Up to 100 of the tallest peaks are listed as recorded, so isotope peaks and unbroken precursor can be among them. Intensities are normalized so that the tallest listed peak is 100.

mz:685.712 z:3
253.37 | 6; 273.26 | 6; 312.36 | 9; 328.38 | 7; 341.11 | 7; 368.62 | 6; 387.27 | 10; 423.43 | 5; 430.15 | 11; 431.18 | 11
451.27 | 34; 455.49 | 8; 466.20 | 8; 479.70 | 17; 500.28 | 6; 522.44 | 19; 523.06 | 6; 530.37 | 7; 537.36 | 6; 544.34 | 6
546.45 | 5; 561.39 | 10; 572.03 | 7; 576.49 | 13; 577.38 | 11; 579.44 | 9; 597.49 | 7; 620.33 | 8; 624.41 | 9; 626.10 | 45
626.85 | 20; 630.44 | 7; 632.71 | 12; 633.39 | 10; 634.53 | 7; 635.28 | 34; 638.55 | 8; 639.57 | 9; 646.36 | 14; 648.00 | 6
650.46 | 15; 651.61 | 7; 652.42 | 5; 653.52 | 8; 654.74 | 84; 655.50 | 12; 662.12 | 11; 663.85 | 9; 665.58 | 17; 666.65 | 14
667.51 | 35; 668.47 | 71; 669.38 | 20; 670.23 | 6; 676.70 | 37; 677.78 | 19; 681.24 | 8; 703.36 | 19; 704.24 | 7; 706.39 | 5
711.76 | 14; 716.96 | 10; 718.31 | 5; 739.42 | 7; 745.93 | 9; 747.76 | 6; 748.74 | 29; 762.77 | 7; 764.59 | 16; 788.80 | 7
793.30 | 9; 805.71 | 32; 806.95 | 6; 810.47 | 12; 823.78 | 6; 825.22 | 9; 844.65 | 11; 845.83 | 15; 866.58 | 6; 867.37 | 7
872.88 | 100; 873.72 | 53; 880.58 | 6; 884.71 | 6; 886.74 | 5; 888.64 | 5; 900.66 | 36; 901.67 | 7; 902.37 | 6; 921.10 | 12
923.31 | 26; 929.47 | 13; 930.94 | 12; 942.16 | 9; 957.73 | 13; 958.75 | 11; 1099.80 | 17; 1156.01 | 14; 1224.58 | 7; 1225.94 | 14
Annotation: 900.66 y_8; 957.73 y_9; 479.70 y_9++; 626.10 y_12++; 654.74 y_13++; 872.88 y_17++; 312.36 b_3; 748.74 b_7; 805.71 b_8; 1156.01 b_12; 597.49 y_5-H2O; 884.71 b_9-H2O; 901.67 y_8 isotope
Peptide call: IVVPPELGPPVGPSTFFSSK - 90%
Modified residues: none
Explained intensity: 27%
Measured neutral mass: 2054.114 Da

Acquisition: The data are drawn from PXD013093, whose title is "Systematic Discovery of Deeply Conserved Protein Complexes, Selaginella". Species: Selaginella moellendorffii. Recorded for this sample: run type: fraction series; material: green tissue; extract: native protein extract, size exclusion chromatography; fraction: SEC fraction 40. Protein cleavage by trypsin. Measurements were performed with Orbitrap Fusion Lumos as the instrument. Fragment tolerance: 0.5 m/z.